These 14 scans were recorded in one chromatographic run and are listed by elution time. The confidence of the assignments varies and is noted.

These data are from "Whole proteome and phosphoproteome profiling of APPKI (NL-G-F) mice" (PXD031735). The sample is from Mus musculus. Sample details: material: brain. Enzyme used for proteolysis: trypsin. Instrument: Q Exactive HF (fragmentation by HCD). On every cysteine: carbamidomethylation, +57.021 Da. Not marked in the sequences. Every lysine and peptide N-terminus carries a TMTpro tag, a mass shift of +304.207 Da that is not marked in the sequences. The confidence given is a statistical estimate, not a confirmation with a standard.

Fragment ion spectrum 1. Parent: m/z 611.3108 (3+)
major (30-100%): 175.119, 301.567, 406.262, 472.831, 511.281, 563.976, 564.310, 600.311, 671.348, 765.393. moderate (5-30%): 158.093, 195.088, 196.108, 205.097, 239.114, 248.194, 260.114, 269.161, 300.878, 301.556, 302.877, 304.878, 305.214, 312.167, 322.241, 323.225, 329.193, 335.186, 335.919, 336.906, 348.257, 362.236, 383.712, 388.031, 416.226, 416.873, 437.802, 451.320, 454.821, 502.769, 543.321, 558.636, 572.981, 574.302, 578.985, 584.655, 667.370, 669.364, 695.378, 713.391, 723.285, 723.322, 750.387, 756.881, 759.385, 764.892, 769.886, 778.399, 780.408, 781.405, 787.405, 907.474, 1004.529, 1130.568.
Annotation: y10^2 (511.28), y1 (175.12), y6 (600.31), y7 (671.35), b1 (406.26), b4-H3PO4 (713.39), y3 (329.19), y9-NH3 (907.47), y10-NH3^2 (502.77), y3-NH3 (312.17), y1-NH3 (158.09), b2 (543.32), y4 (416.23), tag ion (305.21), y10-NH3 (1004.53)
Peptide call: THTS[Phospho]PPRAPSSPGR, 70% / THT[Phospho]SPPRAPSSPGR, 30%

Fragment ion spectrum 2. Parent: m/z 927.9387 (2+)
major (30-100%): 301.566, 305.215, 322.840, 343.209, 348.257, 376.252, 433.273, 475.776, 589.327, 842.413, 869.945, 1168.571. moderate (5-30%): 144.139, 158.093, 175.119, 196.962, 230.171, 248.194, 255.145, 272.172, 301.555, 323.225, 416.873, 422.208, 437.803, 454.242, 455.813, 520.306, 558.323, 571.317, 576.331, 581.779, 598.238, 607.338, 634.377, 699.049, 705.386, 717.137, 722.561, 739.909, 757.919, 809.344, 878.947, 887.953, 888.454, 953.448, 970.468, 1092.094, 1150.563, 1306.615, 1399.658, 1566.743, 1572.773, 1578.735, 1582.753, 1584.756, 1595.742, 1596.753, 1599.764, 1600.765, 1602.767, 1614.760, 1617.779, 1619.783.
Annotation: y11 (1168.57), b4-H3PO4 (589.33), b1 (376.25), a1 (348.26), y3 (343.21), y8 (842.41), tag ion (305.22), b2 (433.27), y2 (272.17), y1 (175.12), y2-NH3 (255.15), p-H3PO4^2 (878.95), b3 (520.31), y4-H2O (454.24), y11-H2O (1150.56), y9 (970.47), y9-NH3 (953.45), y1-NH3 (158.09)
Peptide call: AGSS[Phospho]PTQGAQNEAPR, 95%
Error: +1.9 ppm
Intensity explained: 42%

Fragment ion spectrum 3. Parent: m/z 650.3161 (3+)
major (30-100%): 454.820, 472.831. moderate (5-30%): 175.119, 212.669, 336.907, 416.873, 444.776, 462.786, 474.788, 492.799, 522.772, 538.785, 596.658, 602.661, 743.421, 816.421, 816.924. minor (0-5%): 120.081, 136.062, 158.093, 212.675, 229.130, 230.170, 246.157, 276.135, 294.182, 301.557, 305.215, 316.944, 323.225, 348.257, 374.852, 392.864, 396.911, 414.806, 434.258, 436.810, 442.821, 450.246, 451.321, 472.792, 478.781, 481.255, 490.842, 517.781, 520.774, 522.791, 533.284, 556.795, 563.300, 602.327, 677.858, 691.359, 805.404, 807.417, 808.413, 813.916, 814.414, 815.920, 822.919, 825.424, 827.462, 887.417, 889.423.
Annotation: y6-CH4SO (743.42), y1 (175.12), b6-H3PO4^2 (522.77), Imm-F (120.08), b1 (434.26), b2 (563.30), y4-CH4SO (533.28), b4 (805.40), y3 (450.25), tag ion (305.22), y6 (807.42), b5^2 (481.26), y1-NH3 (158.09), b3 (691.36)
Peptide call: EEQNRT[Phospho]PLM[Oxidation]FQR, 90%
Error: +3.4 ppm
Intensity explained: 17%

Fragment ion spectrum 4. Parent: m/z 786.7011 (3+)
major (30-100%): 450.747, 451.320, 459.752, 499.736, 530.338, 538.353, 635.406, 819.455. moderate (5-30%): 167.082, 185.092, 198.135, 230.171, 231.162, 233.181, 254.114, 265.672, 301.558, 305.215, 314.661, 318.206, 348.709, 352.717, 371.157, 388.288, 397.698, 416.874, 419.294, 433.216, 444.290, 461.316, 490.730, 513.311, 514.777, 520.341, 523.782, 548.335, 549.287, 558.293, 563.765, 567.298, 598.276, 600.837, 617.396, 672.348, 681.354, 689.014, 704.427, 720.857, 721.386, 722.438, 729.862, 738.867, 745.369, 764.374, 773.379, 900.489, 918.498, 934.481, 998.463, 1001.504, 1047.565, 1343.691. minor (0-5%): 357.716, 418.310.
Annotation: y3 (635.41), b2-H3PO4 (530.34), y1 (451.32), y2 (538.35), b6-H3PO4^2 (450.75), y5-H3PO4 (819.46), b6^2 (499.74), b4-H2O^2 (397.70), y4-H3PO4 (704.43), tag ion (305.22), b2-H3PO4^2 (265.67), b10-H3PO4^2 (672.35), b6-H3PO4 (900.49), b1 (461.32), b8-H3PO4^2 (558.29), y4-H3PO4^2 (352.72), b2^2 (314.66), b5-H2O^2 (433.22), b11-H3PO4^2 (729.86), b7-H3PO4^2 (514.78), internal-PSAD (371.16), b8-H2O^2 (598.28), y6-H3PO4 (934.48), y2-H2O (520.34), b7^2 (563.77), internal-PS-H2O (167.08), b1^2 (231.16), y3^2 (318.21), internal-PS (185.09), b10-H3PO4 (1343.69), b6-H2O^2 (490.73), b6 (998.46), y3-H2O (617.40), y7-H3PO4 (1047.57), b4-H3PO4^2 (357.72)
Peptide call: RS[Phospho]PSADQSLDDS[Phospho]PSK, 99%
Error: +0.7 ppm
Intensity explained: 71%

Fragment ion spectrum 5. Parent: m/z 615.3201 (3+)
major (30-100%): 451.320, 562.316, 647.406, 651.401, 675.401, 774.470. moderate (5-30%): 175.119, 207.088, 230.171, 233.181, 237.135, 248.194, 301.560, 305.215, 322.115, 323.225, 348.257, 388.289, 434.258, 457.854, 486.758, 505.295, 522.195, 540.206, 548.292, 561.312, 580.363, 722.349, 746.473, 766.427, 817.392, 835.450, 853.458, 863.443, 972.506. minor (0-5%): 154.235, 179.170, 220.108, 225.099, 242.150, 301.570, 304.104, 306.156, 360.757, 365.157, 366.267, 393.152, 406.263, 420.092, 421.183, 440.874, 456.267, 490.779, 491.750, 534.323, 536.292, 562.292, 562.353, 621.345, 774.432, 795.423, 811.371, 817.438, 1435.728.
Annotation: b4 (675.40), b3 (562.32), b5 (774.47), a4 (647.41), y1 (451.32), y3 (651.40), b1 (434.26), tag ion (305.22), y6-H3PO4^2 (486.76), b2 (505.30), y5-H3PO4 (835.45), b8-H3PO4^2 (548.29), y2 (580.36), y4 (766.43), internal-VH (237.14), y6-H3PO4 (972.51), a5 (746.47), internal-AGI (242.15), y9-H3PO4^2 (621.35), internal-HS[Phospho]D (420.09), y7-H3PO4^2 (536.29), a1 (406.26), y2-H2O (562.35), b6^2 (456.27), a3 (534.32), b7-H3PO4^2 (490.78)
Peptide call: EAGIVHS[Phospho]DAEK, 99%
Error: +0.6 ppm
Intensity explained: 72%

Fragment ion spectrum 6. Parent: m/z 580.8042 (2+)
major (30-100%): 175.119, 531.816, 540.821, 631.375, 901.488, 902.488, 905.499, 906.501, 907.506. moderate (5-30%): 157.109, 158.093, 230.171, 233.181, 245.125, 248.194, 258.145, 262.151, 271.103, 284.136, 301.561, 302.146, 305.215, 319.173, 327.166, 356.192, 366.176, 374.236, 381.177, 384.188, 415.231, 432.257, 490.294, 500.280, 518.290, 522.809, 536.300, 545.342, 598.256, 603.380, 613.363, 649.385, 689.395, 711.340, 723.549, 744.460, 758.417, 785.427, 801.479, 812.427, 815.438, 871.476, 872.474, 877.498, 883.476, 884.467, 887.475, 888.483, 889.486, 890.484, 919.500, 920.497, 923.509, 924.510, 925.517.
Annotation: p-H3PO4^2 (531.82), y1 (175.12), b4-H3PO4 (631.38), b3-H3PO4 (518.29), y1-NH3 (158.09), y4 (432.26), y3-NH3 (302.15), y3 (319.17), y7 (689.40), y4-NH3 (415.23), y5 (545.34), y2-NH3 (245.13), b5-H3PO4 (744.46), b6-H3PO4 (801.48), y2 (262.15), b3-H2O (598.26), tag ion (305.22), internal-GSI (258.15), b4-H2O (711.34), y1-H2O (157.11)
Peptide call: S[Phospho]GSIIGSR, 99%
Error: +1.3 ppm
Intensity explained: 35%

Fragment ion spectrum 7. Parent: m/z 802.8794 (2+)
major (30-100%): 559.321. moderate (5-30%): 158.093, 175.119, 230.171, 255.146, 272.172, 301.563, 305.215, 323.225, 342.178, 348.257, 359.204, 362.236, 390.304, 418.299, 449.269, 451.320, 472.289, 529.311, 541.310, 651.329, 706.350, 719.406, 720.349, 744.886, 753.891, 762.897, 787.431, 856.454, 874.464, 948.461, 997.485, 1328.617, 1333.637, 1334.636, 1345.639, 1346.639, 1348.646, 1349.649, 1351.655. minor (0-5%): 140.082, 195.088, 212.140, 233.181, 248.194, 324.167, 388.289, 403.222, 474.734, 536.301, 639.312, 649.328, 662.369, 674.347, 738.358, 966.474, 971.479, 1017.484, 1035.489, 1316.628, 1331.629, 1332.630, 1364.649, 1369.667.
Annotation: y5 (559.32), p-H3PO4^2 (753.89), y2-NH3 (255.15), y2 (272.17), y8-H3PO4 (856.45), y1 (175.12), b7-H3PO4 (948.46), b4 (651.33), y5-H2O (541.31), tag ion (305.22), b5-H3PO4 (720.35), y3 (359.20), y7 (787.43), y1-NH3 (158.09), b1 (362.24), y3-NH3 (342.18), y4 (472.29), b2 (449.27), y6 (674.35), b8-H3PO4 (1035.49), b3 (536.30), y9-H3PO4 (971.48)
Peptide call: GSSDS[Phospho]LDSLSPR, 99%
Error: +1.7 ppm
Intensity explained: 54%

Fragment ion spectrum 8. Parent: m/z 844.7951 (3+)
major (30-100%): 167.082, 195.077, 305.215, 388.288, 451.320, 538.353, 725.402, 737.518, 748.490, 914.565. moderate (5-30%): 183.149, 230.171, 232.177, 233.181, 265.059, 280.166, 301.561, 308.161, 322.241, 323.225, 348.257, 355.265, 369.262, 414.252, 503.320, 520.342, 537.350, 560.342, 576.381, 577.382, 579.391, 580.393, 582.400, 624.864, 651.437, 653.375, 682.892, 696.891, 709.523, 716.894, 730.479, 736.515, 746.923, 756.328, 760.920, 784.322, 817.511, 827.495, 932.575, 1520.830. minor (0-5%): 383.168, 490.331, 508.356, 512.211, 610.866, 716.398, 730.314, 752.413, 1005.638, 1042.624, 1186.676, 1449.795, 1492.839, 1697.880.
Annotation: y2 (538.35), b1 (737.52), y4 (748.49), y1 (451.32), y6-H3PO4 (914.57), tag ion (305.22), b9^2 (725.40), b1^2 (369.26), b10^2 (760.92), y3 (651.44), a1 (709.52), b6^2 (624.86), b7^2 (653.38), b10 (1520.83), y2-H2O (520.34), b8^2 (696.89), y5-H3PO4 (817.51), internal-PS[Phospho] (265.06), b9-NH3^2 (716.89), b5^2 (560.34), y4-H2O (730.48), b4^2 (503.32), y8-H3PO4 (1042.62), b9 (1449.80), a10 (1492.84), y15-H3PO4 (1697.88), internal-PGNN (383.17), y10-H3PO4 (1186.68), b10-NH3^2 (752.41), internal-PGNNE (512.21), b9-H2O^2 (716.40), b4 (1005.64)
Peptide call: KPGNNEGSGAPS[Phospho]PLSK, 99%
Error: +2.7 ppm
Intensity explained: 65%

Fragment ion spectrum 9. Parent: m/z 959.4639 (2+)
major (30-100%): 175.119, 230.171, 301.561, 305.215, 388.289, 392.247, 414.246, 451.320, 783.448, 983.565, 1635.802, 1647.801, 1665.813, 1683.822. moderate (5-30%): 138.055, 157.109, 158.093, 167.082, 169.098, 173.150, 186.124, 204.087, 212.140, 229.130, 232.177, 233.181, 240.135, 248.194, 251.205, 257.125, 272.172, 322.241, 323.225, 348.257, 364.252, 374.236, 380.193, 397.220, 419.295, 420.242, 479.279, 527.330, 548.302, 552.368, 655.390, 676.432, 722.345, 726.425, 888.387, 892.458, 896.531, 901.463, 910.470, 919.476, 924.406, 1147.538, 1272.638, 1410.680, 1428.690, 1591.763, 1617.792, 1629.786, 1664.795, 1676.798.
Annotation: b1 (392.25), tag ion (305.22), y1 (175.12), y4 (414.25), y10 (983.57), y8 (783.45), y4-NH3 (397.22), p-H3PO4^2 (910.47), a1 (364.25), y12 (1272.64), b3-H3PO4 (548.30), b2 (479.28), y5 (527.33), y9 (896.53), internal-PAA (240.14), y2-NH3 (229.13), y14-H3PO4 (1428.69), b6-H3PO4 (924.41), y6 (655.39), y1-NH3 (158.09), internal-GAQ (257.13), y7 (726.43), y1-H2O (157.11)
Peptide call: SSS[Phospho]CESLGAQLPAAR, 90%
Error: +7.5 ppm
Intensity explained: 36%

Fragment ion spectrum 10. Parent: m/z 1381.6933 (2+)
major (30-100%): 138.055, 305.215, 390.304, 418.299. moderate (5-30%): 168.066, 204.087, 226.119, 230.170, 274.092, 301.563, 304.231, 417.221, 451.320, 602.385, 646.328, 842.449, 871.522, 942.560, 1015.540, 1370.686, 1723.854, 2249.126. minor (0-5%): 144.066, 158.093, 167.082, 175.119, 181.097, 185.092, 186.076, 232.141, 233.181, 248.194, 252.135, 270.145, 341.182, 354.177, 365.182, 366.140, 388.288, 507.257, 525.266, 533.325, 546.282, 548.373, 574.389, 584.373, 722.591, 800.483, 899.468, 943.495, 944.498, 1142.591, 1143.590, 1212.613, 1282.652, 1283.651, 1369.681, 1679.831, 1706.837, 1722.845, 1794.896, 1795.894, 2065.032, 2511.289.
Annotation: b1 (418.30), a1 (390.30), tag ion (305.22), y8 (842.45), b3 (602.39), b6 (871.52), y6 (646.33), y4 (417.22), b7 (942.56), internal-PQ (226.12), y14-H3PO4 iso1 (1370.69), y17-H3PO4 (1722.85), y1-NH3 (158.09), a3 (574.39), y1 (175.12), b5 (800.48), internal-PQQ (354.18), y14-H3PO4 (1369.68), internal-PTA-H2O (252.14), y11 iso1 (1143.59), internal-PS-H2O (167.08), y9 (943.50), b3-H2O (584.37), internal-PTA (270.15), internal-PS (185.09), y11 (1142.59), internal-PTAA (341.18), y2 (232.14), internal-PSPTAA (525.27), y13-H2O (1282.65)
Peptide call: LPSPTAAPQQS[Phospho]ASQATPVTQGQGR, 55% / LPSPTAAPQQSAS[Phospho]QATPVTQGQGR, 45%

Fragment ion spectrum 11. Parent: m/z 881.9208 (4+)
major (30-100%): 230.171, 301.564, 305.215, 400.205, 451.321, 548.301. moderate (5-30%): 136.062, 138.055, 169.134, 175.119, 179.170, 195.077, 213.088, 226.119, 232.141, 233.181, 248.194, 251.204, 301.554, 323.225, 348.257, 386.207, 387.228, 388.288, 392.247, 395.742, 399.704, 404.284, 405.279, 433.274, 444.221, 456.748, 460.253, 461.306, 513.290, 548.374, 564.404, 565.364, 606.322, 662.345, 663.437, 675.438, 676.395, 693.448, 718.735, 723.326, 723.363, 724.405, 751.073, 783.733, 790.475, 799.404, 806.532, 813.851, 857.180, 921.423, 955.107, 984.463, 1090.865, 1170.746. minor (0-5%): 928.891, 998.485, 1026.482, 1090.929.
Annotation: y1 (451.32), b5^2 (400.21), tag ion (305.22), y2 (565.36), b4 (662.35), y4 (790.48), b6^2 (456.75), y4^2 (395.74), b9^2 (606.32), b7^2 (513.29), y23^3 (955.11), y4-NH3^2 (387.23), y3-NH3 (676.40), b17-H3PO4^2 (984.46), b5 (799.40)
Peptide call: NGADHLLADAYSGHDGS[Phospho]PEM[Oxidation]QPAPQNK, 60% / NGADHLLADAYS[Phospho]GHDGSPEM[Oxidation]QPAPQNK, 15% / NGADHLLADAY[Phospho]SGHDGSPEM[Oxidation]QPAPQNK, 15%

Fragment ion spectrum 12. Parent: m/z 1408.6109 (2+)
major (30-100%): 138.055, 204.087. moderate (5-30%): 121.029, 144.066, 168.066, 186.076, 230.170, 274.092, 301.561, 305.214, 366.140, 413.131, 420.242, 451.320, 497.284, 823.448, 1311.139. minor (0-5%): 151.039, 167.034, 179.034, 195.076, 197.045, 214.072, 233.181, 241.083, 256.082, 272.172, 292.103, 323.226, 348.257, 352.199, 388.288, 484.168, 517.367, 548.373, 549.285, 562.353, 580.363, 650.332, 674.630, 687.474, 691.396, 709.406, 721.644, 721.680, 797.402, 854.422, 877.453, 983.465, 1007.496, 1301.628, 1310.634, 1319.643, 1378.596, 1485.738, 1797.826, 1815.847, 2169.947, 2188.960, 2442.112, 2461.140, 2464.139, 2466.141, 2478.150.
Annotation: y1 (451.32), tag ion (305.21), b1 (420.24), y4 (823.45), y2 (580.36), y6-H3PO4 (1007.50), b5 (854.42), y2-H2O (562.35), y3 (709.41), b4 (797.40), b6 (983.47), b3 (650.33), b2 (549.29), y3-H2O (691.40)
Peptide call: DETFGEYRS[Phospho]LES[Phospho]DNEEK, 50% / DETFGEY[Phospho]RSLES[Phospho]DNEEK, 35% / DETFGEY[Phospho]RS[Phospho]LESDNEEK, 5%

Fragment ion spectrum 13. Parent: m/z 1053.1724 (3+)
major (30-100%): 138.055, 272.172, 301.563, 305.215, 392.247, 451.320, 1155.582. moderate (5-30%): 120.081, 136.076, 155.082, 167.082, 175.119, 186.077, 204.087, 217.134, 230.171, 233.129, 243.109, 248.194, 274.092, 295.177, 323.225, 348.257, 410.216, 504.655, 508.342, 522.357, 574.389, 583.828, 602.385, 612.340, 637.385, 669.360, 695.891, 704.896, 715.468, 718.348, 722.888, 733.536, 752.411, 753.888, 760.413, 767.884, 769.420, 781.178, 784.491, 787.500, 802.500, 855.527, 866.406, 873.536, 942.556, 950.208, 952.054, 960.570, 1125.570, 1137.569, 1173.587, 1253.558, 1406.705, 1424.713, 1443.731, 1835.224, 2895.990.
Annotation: b1 (392.25), y2 (272.17), tag ion (305.22), y10-H3PO4 (1155.58), b4 (715.47), b11-H3PO4^2 (669.36), b3 (602.39), y1 (175.12), b11^2 (718.35), b9-H3PO4^2 (583.83), b7 (960.57), b6 (873.54), b5 (802.50), y13-H3PO4 (1424.71), b6-H2O (855.53), Imm-Y (136.08), b13-H3PO4^2 (769.42), a3 (574.39), b5-H2O (784.49), b12^2 (767.88), b10-H3PO4^2 (612.34), y10 (1253.56), b7-H2O (942.56)
Peptide call: SPLLSASHS[Phospho]GNVTPTAPPYLQESS[Phospho]PR, 80% / SPLLSASHS[Phospho]GNVTPTAPPYLQES[Phospho]SPR, 15%

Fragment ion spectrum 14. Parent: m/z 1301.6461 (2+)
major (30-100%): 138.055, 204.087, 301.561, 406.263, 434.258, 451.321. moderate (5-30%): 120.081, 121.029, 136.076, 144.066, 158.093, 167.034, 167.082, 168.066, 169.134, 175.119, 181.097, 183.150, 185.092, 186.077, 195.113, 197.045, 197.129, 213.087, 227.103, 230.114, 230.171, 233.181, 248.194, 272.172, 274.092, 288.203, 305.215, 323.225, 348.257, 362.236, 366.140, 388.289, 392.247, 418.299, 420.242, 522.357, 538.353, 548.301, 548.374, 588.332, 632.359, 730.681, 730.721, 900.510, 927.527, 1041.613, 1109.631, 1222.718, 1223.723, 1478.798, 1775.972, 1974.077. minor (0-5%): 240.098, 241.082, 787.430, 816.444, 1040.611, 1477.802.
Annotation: b1 (434.26), a1 (406.26), tag ion (305.22), y8 (927.53), y1 (175.12), y11-H3PO4 iso1 (1223.72), y11-H3PO4 (1222.72), b3 (632.36), y2 (288.20), y1-NH3 (158.09), y10-H3PO4 (1109.63), b5 (816.44), y9 (1040.61)
Peptide call: EPTPSIAS[Phospho]DIS[Phospho]LPIATQELR, 75% / EPTPS[Phospho]IASDIS[Phospho]LPIATQELR, 15%